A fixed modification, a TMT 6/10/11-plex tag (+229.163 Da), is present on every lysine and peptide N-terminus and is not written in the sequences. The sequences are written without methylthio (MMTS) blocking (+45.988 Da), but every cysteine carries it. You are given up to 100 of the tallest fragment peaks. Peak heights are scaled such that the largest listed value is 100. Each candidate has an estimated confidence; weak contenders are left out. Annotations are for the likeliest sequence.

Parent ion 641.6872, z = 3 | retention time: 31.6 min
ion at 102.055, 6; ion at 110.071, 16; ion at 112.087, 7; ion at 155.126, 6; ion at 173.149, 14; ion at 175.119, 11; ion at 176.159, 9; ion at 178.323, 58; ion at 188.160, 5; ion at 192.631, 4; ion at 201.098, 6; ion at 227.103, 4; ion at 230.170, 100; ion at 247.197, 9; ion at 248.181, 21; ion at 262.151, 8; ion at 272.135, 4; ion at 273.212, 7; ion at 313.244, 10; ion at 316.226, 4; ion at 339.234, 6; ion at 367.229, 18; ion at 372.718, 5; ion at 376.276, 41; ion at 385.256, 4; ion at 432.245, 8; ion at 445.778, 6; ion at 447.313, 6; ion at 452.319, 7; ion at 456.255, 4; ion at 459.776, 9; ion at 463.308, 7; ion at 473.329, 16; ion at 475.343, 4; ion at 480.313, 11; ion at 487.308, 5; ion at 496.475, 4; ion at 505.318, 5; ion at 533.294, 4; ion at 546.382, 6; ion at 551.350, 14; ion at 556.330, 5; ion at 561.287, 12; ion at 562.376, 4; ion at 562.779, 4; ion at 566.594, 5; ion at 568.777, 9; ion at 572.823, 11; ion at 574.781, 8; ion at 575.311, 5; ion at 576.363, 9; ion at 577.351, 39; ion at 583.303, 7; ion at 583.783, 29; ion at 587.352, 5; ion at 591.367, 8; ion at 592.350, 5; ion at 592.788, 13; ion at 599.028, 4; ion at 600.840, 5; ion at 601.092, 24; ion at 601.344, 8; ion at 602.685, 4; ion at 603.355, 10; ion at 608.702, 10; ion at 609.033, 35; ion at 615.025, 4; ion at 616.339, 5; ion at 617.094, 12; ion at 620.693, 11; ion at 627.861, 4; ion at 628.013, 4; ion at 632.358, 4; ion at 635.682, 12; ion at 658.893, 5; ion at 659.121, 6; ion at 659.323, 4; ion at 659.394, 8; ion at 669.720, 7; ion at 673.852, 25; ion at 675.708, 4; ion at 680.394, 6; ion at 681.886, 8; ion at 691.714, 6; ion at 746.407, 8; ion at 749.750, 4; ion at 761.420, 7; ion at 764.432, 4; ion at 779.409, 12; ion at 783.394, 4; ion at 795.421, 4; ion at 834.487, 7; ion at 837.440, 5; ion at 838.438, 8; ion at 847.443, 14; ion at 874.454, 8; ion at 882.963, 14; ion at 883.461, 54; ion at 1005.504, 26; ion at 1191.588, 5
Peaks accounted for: 376.276 (y1 +K), 463.308 (y2 +S), 577.351 (y4 +GG), 779.409 (y6 +SD), 1005.504 (y8 +PE), 681.886 (y9++ +K), 746.407 (y10++ +E), 432.245 (b1 +W[Oxidation]), 561.287 (b2 +E), 459.776 (b3++ +K), 572.823 (b5++ +PE), 616.339 (b6++ +S), 673.852 (b7++ +D), 533.294 (a2), 635.682 (parent-H2O+++), 102.055 (immonium E), 230.170 (tag ion)
Top hit: W[Oxidation]EKPESDGGSK - 90%
Elemental formula: C76[13C]12H138N17[15N]3O27; Theoretical neutral mass: 1922.0354 Da; Error: +2.3 ppm; Bond coverage: 8 of 10; Protein: Titin (Ttn, A2ASS6); Protein positions: 27105-27115; Species: Mus musculus; Measured neutral mass: 1922.040 Da; Residues whose order the peaks leave open: P4-E5

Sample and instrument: Taxon: Mus musculus. The sample: strain: C57BL/6J; material: quadriceps muscle; extract: TiO2 phosphopeptide enrichment (acetyl-lysine flow-through); sex: male; mixed groups: young, aged, aged + Corylin, pooled reference. The peptides result from digestion with trypsin. Instrument of acquisition: Orbitrap Fusion Lumos.